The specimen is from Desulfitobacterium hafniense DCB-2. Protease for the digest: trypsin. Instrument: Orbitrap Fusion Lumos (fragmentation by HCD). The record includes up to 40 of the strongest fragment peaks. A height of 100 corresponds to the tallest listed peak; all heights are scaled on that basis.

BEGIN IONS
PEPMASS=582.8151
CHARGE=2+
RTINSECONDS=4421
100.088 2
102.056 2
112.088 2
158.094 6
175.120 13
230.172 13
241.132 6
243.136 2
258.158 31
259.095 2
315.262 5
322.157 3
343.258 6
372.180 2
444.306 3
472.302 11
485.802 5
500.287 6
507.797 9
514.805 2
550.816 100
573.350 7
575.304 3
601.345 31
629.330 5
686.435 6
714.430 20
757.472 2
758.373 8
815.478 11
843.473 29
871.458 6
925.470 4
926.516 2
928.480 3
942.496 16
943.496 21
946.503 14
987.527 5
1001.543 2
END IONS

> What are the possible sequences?
* [TMT6plex]-LEELEM[Oxidation]R (prob. 99%)

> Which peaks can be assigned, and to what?
imm(E)	102.056
imm(R-NH3)	112.088
y1-NH3	158.094
y1	175.120
whole tag	230.172
y2-CH4SO	258.158
a1	315.262
y2	322.157
b1	343.258
int(EEL)	372.180
a2	444.306
b2	472.302
y4-CH4SO	500.287
parent-CH4SO++	550.816
a3	573.350
b3	601.345
y5-CH4SO	629.330
a4	686.435
b4	714.430
y6-CH4SO	758.373
a5	815.478
b5	843.473
b6-CH4SO	926.516

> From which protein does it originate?
Citryl-CoA lyase (Dhaf_3086, B8G048), residues 108 to 114.

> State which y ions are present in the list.
y1 and y2.